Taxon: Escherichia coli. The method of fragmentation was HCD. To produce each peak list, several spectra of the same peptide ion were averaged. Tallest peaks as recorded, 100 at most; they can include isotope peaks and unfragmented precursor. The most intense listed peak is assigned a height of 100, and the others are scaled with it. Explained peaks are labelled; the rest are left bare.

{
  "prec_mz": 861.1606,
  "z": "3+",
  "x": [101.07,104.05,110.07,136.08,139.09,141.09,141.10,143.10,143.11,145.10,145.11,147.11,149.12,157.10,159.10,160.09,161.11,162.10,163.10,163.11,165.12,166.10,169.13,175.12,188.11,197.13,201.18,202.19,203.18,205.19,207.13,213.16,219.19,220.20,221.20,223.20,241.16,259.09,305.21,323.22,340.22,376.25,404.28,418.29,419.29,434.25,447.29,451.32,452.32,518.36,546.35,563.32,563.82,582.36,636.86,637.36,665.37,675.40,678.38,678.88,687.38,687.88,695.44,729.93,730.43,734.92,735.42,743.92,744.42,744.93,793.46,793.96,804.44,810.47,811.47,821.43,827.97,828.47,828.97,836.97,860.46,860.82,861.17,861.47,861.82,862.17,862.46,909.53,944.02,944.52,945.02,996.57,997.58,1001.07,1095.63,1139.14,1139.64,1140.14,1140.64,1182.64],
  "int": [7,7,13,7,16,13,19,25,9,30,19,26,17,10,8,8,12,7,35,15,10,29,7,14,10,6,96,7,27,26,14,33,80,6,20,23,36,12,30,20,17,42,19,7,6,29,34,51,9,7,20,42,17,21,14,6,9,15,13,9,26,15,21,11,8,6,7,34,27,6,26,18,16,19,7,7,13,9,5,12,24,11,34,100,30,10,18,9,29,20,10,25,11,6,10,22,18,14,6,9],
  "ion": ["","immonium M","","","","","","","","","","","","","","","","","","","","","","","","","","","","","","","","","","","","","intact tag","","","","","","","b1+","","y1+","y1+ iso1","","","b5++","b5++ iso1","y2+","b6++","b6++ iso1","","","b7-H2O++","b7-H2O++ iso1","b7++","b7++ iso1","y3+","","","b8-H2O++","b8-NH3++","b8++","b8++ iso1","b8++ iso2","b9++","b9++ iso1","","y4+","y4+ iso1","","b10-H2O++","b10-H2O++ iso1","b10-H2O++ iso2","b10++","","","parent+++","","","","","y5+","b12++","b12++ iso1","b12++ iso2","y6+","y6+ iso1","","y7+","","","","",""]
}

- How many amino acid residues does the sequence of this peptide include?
  Peptide length = 15 residues.

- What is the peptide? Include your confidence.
  - (itraq8)-ESGK(itraq8)DFTLVSVDLMK(itraq8) [99%]

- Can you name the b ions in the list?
  b1, b5, b6, b7, b8, b9, b10 and b12.

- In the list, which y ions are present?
  y1, y2, y3, y4, y5, y6 and y7.

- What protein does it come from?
  Glutathione S-transferase GstA (gstA, P0A9D2), residues 20 to 34.

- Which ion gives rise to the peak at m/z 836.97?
  m/z 836.97 is labelled b10++, which refers to the first 10 residues (ESGKDFTLVS), charge 2+.